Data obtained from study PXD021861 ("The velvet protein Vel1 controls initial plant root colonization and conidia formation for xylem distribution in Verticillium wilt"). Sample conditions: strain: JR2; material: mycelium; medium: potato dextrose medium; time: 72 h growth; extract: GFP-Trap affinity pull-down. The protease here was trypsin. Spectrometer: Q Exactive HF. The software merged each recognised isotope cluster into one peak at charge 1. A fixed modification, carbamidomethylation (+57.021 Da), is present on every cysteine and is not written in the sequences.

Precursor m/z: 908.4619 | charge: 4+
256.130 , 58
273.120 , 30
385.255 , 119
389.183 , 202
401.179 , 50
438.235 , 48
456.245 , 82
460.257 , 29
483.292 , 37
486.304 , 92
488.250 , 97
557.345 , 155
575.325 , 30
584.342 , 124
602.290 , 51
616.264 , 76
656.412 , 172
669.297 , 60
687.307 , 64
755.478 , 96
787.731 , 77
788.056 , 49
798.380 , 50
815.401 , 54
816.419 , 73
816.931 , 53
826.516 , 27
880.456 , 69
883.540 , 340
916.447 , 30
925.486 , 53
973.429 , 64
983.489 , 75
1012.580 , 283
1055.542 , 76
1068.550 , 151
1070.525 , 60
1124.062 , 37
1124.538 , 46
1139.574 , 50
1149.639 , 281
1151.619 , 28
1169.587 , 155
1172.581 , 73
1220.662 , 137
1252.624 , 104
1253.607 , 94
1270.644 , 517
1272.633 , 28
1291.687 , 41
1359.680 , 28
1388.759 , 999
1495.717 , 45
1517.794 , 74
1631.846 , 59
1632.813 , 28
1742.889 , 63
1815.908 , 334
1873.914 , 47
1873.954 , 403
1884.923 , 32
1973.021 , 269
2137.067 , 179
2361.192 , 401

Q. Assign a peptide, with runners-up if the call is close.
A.
* SQGQNTAKPASVTPQYVNQNEPAAHEGAVVATPIR (prob. 99%)

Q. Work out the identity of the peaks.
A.
| m/z | ion |
|---|---|
| 256.130 | int(PAS) |
| 273.120 | b(3) |
| 385.255 | y(3) |
| 389.183 | int(PQY) |
| 401.179 | b(4) |
| 456.245 | int(PASVT) |
| 486.304 | y(4) |
| 488.250 | int(PQYV) |
| 557.345 | y(5) |
| 575.325 | y(11) 2+ |
| 602.290 | int(PQYVN) |
| 616.264 | b(6) |
| 656.412 | y(6) |
| 669.297 | b(7)-H2O |
| 687.307 | b(7) |
| 755.478 | y(7) |
| 787.731 | y(22) 3+ |
| 798.380 | b(8)-NH3 |
| 815.401 | b(8) |
| 816.419 | y(16) 2+ |
| 826.516 | y(8) |
| 880.456 | y(17) 2+ |
| 883.540 | y(9) |
| 983.489 | b(10) |
| 1012.580 | y(10) |
| 1068.550 | y(20) 2+ |
| 1070.525 | b(11) |
| 1124.062 | y(21)-NH3 2+ |
| 1149.639 | y(11) |
| 1169.587 | b(12) |
| 1172.581 | y(22)-NH3 2+ |
| 1220.662 | y(12) |
| 1252.624 | b(13)-H2O |
| 1253.607 | b(13)-NH3 |
| 1270.644 | b(13) |
| 1272.633 | y(24)-NH3 2+ |
| 1388.759 | y(14) |
| 1517.794 | y(15) |
| 1631.846 | y(16) |
| 1742.889 | y(17)-NH3 |
| 1815.908 | precursor 2+ |
| 1873.954 | y(18) |
| 1973.021 | y(19) |
| 2361.192 | y(22) |

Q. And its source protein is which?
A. AMP deaminase (BJF96_g2339, A0AA45APZ3), residues 884 to 918.

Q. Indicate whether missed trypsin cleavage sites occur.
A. Zero missed sites.

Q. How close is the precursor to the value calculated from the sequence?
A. The error is 0.0 ppm relative to the theoretical m/z of 908.4619.

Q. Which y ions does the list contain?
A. y3, y4, y5, y6, y7, y8, y9, y10, y11, y12, y14, y15, y16, y17, y18, y19, y20 and y22.